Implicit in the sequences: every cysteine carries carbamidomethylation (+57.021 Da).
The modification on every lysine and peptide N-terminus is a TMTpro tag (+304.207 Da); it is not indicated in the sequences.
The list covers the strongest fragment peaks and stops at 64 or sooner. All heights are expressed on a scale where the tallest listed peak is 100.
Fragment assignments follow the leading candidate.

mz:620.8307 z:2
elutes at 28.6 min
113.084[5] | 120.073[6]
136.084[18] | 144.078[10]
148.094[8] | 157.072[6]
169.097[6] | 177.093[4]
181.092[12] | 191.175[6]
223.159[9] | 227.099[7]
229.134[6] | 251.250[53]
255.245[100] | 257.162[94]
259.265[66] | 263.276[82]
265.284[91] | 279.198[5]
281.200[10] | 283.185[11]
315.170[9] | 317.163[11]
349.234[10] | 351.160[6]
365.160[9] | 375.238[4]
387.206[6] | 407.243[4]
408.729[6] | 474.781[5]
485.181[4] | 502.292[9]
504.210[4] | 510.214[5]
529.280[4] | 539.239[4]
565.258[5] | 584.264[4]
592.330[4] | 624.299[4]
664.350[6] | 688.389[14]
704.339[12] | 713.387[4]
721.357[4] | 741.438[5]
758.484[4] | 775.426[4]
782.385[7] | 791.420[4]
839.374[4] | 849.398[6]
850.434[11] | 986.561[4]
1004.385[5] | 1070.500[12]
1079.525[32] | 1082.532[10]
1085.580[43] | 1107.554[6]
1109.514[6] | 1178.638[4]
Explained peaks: 502.29 b2-18; 624.30 y5; 688.39 b4; 704.34 y6-17; 721.36 y6; 775.43 b5
Proposed sequence: SQPASYQR - 55%; else another sequence or form - 45%
Observed mass: 1239.647 Da

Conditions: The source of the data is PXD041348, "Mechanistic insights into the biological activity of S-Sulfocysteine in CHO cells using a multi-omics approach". The sample originates from Cricetulus griseus. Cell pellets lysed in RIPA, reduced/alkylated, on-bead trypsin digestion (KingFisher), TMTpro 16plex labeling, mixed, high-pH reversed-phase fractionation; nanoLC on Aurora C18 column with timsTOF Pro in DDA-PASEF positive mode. Sample details: run type: fraction series; strain: CHO-K1 GS; material: cells; extract: tryptic peptides, high pH reversed-phase fraction; fraction: fraction 2. Protein cleavage by trypsin. The spectra were recorded on timsTOF Pro.